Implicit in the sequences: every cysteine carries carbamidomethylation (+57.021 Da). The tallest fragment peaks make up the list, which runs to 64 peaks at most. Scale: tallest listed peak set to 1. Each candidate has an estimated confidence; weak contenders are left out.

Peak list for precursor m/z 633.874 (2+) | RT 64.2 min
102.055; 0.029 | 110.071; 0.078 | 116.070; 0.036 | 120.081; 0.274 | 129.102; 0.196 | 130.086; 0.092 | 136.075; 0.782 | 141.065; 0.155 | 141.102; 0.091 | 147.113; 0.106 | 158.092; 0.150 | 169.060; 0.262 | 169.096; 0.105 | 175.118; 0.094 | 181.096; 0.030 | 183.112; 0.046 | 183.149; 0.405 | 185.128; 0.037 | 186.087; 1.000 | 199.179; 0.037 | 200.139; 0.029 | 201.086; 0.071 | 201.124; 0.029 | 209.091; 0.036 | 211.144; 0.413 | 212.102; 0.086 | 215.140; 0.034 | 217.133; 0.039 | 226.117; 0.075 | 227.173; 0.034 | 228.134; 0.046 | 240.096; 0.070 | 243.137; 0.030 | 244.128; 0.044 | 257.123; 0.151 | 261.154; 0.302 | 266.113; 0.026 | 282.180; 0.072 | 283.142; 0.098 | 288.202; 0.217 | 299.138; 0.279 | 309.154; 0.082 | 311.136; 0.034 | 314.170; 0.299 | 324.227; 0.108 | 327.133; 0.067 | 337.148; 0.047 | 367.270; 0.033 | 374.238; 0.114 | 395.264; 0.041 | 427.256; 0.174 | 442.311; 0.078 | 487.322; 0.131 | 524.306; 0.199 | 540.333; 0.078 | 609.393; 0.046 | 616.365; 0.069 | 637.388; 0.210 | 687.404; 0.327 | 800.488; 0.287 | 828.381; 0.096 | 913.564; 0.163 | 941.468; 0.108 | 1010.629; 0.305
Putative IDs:
* ANAPLIAELINK | confident, 99%
Elemental formula: C57H99N15O17 | Calculated monoisotopic mass: 1265.7343 Da | Explained intensity: 53% | Protein: Hemerythrin-like domain-containing protein (HMPREF9195_01117, A0AA87NMS1) | Precursor neutral mass: 1265.733 Da | Order not shown by the fragments: A1-N2
Peak assignments:
y1	147.11
y2	261.15
y3	374.24
y4	487.32
y5	616.37
y6	687.40
y7	800.49
y8	913.56
y9	1010.63
b2	186.09
b3	257.12
y1-H2O	129.10
y1-NH3	130.09
y2-NH3	244.13
b2-NH3	169.06
b3-NH3	240.10
b4-NH3	337.15
a2	158.09
internal APL	282.18
internal IAE	314.17
internal PLI	324.23
internal APLI	395.26
internal LIAE	427.26
internal PLIAE	524.31
internal PLIAEL	637.39
Imm-E	102.06

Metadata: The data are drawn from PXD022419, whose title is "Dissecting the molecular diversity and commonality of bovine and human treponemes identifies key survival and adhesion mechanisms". Conditions of this sample: material: cell pellet. Digestion protease: trypsin. The instrument was Q Exactive.